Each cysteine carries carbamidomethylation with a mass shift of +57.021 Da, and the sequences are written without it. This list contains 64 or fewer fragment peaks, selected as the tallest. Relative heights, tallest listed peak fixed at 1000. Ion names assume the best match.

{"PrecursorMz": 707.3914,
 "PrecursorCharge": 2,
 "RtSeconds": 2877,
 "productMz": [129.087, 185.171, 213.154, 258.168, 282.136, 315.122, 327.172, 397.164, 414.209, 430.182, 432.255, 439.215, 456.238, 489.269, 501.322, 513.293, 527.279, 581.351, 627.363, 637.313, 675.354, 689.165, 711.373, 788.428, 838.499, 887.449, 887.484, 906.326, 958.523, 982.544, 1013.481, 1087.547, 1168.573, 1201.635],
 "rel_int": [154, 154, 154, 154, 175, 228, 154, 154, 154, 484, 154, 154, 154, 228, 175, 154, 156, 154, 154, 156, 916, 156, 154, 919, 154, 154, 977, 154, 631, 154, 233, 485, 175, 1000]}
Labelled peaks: 489.269 (y5); 675.354 (y6 +W); 788.428 (y7 +I); 887.484 (y8 +V); 958.523 (y9 +A); 1201.635 (y11 +NE); 456.238 (b4); 527.279 (b5 +A); 982.544 (b9); 439.215 (b4-NH3); 414.209 (internal IWGG)
ID: IVNEAVIWGGEVK
Match confidence: 0.99
Alternatives: none
PTMs: none
Calculated monoisotopic mass: 1412.7664 Da
Mass error: +1.3 ppm
Intensity explained: 55%
Cleavages seen: 7 of 12
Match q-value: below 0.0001
From protein: Peroxisomal succinyl-coenzyme A thioesterase (Acot4, Q8BWN8)
Taxon: Mus musculus
Observed mass: 1412.768 Da

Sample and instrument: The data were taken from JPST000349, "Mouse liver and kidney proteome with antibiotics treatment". Origin (species): Mus musculus. Cleaved with trypsin. These spectra were measured on TripleTOF 5600.